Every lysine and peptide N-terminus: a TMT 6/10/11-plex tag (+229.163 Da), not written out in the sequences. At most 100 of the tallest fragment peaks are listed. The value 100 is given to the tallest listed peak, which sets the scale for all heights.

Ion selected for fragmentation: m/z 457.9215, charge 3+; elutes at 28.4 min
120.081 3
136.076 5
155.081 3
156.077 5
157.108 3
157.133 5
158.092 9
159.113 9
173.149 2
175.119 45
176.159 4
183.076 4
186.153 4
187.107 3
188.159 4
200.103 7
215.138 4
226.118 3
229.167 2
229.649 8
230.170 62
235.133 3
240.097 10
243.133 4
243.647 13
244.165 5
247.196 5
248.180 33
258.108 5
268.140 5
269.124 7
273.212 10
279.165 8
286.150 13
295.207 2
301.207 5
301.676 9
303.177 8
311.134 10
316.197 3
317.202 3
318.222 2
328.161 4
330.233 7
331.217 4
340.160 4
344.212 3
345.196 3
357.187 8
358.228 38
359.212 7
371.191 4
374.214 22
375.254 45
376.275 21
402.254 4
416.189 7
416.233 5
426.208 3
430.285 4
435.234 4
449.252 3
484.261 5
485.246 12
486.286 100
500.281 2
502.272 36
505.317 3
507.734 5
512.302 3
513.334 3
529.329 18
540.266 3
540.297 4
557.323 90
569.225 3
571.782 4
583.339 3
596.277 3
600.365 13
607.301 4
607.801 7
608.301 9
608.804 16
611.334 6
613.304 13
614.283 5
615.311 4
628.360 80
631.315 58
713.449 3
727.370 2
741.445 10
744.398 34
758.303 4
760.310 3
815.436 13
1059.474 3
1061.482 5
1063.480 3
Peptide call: QQAAIEQAQR
Certainty: 99%
Could also be: none in contention
PTMs: only the fixed ones
Precursor error: -3.1 ppm
Explained intensity: 66%
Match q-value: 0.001
Fragment annotation:
- 175.119: y1
- 303.177: y2
- 374.214: y3
- 502.272: y4
- 631.315: y5
- 744.398: y6
- 815.436: y7
- 358.228: b1
- 486.286: b2
- 557.323: b3
- 628.360: b4
- 741.445: b5
- 157.108: y1-H2O
- 158.092: y1-NH3
- 286.150: y2-NH3
- 357.187: y3-NH3
- 484.261: y4-H2O
- 485.246: y4-NH3
- 613.304: y5-H2O
- 614.283: y5-NH3
- 727.370: y6-NH3
- 540.297: b3-NH3
- 611.334: b4-NH3
- 330.233: a1
- 529.329: a3
- 600.365: a4
- 713.449: a5
- 200.103: int(QA)
- 215.138: int(IE-CO)
- 240.097: int(EQ-H2O)
- 243.133: int(IE)
- 258.108: int(EQ)
- 328.161: int(QAQ)
- 371.191: int(IEQ)
- 230.170: cleaved tag

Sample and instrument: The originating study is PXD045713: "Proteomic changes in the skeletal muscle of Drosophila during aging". Sample: Drosophila melanogaster. Conditions of this sample: run type: fraction series; strain: w1118; material: thorax (skeletal muscle), male; mixed conditions: age 1 week and 8 weeks; fraction: 2. Digestion of the proteins employed trypsin. The fragmentation method was HCD, and the measurements were made on Orbitrap Fusion.